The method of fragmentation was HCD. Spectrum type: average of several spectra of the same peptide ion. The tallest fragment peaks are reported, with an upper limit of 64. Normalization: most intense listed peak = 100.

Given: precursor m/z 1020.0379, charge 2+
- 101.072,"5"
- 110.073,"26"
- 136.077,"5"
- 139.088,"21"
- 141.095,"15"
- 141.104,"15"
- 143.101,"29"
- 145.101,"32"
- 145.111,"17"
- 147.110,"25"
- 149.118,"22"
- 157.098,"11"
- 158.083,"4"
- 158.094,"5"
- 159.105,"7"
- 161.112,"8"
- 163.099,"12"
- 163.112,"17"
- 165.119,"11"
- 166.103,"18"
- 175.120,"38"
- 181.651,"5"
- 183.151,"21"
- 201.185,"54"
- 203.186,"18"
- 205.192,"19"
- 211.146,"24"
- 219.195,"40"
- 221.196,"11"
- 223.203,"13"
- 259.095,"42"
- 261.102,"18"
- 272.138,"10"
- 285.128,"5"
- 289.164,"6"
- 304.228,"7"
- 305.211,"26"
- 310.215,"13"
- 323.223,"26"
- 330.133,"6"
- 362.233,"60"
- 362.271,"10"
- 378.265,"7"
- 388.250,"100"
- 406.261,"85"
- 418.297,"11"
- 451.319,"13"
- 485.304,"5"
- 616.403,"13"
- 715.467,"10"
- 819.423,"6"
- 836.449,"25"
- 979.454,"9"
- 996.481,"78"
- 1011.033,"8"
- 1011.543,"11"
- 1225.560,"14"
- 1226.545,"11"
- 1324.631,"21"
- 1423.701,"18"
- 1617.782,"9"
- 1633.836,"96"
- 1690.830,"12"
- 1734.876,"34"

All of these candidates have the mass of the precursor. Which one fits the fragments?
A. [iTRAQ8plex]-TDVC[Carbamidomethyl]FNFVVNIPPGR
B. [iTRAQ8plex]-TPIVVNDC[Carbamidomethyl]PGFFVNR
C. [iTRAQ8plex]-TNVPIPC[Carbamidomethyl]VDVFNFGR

B fits best.

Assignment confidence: very high, 99%
Labelled peaks:
158.094 → y1-NH3
175.120 → y1
272.138 → y2-NH3
289.164 → y2
305.211 → intact tag
310.215 → internal PIV
378.265 → a1
406.261 → b1
485.304 → b2-H2O
616.403 → b3
715.467 → b4
819.423 → y7-NH3
836.449 → y7
979.454 → y8-NH3
996.481 → y8
1011.033 → parent-H2O++
1011.543 → parent-NH3++
1225.560 → y10
1226.545 → y10 iso1
1324.631 → y11
1423.701 → y12
1633.836 → y14